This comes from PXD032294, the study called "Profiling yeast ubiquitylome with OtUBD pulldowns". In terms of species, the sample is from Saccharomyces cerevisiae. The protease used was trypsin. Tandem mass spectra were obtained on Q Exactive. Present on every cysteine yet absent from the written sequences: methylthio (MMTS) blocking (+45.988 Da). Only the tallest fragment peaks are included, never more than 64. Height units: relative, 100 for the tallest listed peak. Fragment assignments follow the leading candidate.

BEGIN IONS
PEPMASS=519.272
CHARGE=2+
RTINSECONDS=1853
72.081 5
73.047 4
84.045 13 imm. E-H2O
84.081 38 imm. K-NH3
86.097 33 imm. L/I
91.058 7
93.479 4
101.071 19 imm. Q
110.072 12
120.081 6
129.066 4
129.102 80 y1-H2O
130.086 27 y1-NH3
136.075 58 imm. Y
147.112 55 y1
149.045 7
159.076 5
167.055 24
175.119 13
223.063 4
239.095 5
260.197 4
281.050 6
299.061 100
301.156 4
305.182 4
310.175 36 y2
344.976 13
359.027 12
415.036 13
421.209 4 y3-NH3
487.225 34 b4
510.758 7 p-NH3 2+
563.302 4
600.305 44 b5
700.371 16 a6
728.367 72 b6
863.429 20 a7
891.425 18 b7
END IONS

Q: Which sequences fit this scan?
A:
  NRSEIQYK [0.95]